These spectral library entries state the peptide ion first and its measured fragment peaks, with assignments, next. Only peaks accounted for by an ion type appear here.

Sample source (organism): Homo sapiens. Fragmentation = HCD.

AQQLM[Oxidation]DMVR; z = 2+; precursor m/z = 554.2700
172.1090	65 a2
175.1195	364 y1
183.0772	600 b2-NH3
200.1035	999 b2
274.1886	143 y2
311.1367	125 b3-NH3
328.1624	308 b3
405.2302	289 y3
445.7161	312 y7-H2O²⁺
509.7486	221 y8-H2O²⁺
520.2563	390 y4
603.2949	302 y5-CH4SO
667.2922	541 y5
716.3798	536 y6-CH4SO
780.3751	643 y6
844.4380	732 y7-CH4SO
890.4194	157 y7-H2O
891.4106	291 y7-NH3
908.4337	856 y7
Match probability: 0.99

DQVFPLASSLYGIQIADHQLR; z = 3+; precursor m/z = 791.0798
553.3189	911 y4
657.3524	375 y11²⁺
668.3526	339 y5
739.3872	883 y6
836.4448	449 y15²⁺
852.4700	678 y7
941.5107	557 y17²⁺
963.4964	258 y8-NH3
980.5255	694 y8
1150.6365	999 y10
1313.6975	643 y11
1513.8248	289 y13
Match probability: 0.90

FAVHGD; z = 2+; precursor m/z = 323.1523
110.0713	157 H immonium
120.0807	999 F immonium
134.0445	23 y1
191.0667	12 y2
191.1173	165 a2
195.0869	74 int HG
209.1395	21 int VH-CO
219.1119	32 b2
228.1233	13 b4²⁺
237.1338	222 int VH
294.1548	26 int VHG
308.1705	153 int AVH
310.1137	35 y3-H2O
328.1242	384 y3
365.1925	25 int AVHG
427.1922	88 y4
498.2289	177 y5
Match probability: 0.98

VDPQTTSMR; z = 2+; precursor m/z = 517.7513
175.1196	71 y1
187.1084	214 a2
198.1245	93 int PQ-CO
213.0873	22 int DP
215.1034	310 b2
226.1192	656 int PQ
306.1608	24 y2
327.1671	83 int PQT
341.1458	18 int DPQ
393.1931	118 y3
401.6989	131 y7-H2O²⁺
402.1955	105 y7-NH3²⁺
410.7039	809 y7²⁺
494.2398	214 y4
577.2772	23 y5-H2O
595.2889	999 y5
705.3347	50 y6-H2O
723.3468	229 y6
820.4004	612 y7
935.4353	26 y8
Match probability: 0.99

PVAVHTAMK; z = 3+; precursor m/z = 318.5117
110.0713	840 H immonium
129.1019	636 y1-H2O
130.0858	623 y1-NH3
143.1175	536 int VA-CO
147.1123	509 y1
169.1330	999 a2
171.1120	356 int VA
173.0917	67 int TA
197.1278	426 b2
237.1342	78 int VH
239.1126	179 int HT
252.6492	208 b5²⁺
268.1651	512 b3
278.1530	267 y2
285.1463	358 y5-H2O²⁺
294.1674	377 b6-H2O²⁺
303.1734	188 b6²⁺
310.1496	72 int HTA
329.6847	265 b7-H2O²⁺
334.6803	141 y6-H2O²⁺
339.2382	168 a4
349.1890	196 y3
367.2327	168 b4
379.2029	72 y7²⁺
409.2185	150 int AVHT
441.1897	186 int HTAM
450.2350	464 y4
569.2843	374 y5-H2O
587.2949	206 y5
686.3608	149 y6
739.3875	70 y7-H2O
Match probability: 0.99